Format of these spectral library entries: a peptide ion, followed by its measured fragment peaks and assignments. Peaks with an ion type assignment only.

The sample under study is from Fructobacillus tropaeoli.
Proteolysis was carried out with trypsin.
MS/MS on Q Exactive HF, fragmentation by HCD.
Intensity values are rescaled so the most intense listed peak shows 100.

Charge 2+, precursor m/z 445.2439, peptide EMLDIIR
84.045 5 imm. E-H2O
86.097 100 imm. L/I
102.055 7 a1
104.053 5 imm. M
158.093 2 y1-NH3
175.119 23 y1
199.181 2 internal-II-CO
201.123 6 internal-LD-CO
227.175 1 internal-II
229.118 12 internal-LD
233.095 18 a2
243.079 4 b2-H2O
261.090 5 b2
271.176 6 y2-NH3
288.203 18 y2
342.202 3 internal-LDI
356.161 3 b3-H2O
384.261 2 y3-NH3
401.286 33 y3
471.186 3 b4-H2O
498.304 1 y4-H2O
499.289 2 y4-NH3
516.313 40 y4
629.397 24 y5
760.438 1 y6
P(correct): 99%

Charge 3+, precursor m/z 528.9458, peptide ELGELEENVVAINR
72.081 100 imm. V
84.045 7 imm. E-H2O
86.097 27 imm. L/I
87.056 9 imm. N
102.055 12 a1
112.087 1 imm. R-NH3
143.118 3 internal-LG-CO
157.133 5 internal-AI-CO
158.092 1 y1-NH3
159.076 2 internal-GE-CO
171.113 3 internal-LG
175.119 7 y1
185.128 3 internal-AI
186.123 2 internal-NV-CO
187.071 15 internal-GE
214.118 1 internal-NV
215.139 11 a2
225.123 4 b2-H2O
226.082 3 internal-EN-H2O
241.081 2 internal-EE-H2O
243.134 7 b2
244.092 3 internal-EN
259.092 2 internal-EE
272.135 6 y2-NH3
282.144 1 b3-H2O
289.161 5 y2
300.155 6 b3
355.122 2 internal-EEN-H2O
372.176 3 internal-ELE
373.135 2 internal-EEN
402.246 13 y3
411.187 7 b4-H2O
429.196 4 b4
456.254 1 y4-NH3
473.282 47 y4
524.271 3 b5-H2O
572.350 32 y5
653.308 1 b6-H2O
P(correct): 99%

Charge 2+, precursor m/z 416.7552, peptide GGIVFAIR
72.081 20 imm. V
86.097 100 imm. L/I
115.050 1 b2
120.081 28 imm. F
157.134 1 internal-AI-CO
158.092 2 y1-NH3
175.119 13 y1
185.128 1 internal-AI
185.165 4 internal-IV-CO
200.139 5 a3
213.160 1 internal-IV
219.112 2 internal-FA
219.149 3 internal-VF-CO
228.134 13 b3
247.145 2 internal-VF
271.176 4 y2-NH3
288.203 3 y2
318.181 2 internal-VFA
342.214 2 y3-NH3
359.240 10 y3
489.281 2 y4-NH3
506.309 27 y4
605.377 18 y5
P(correct): 99%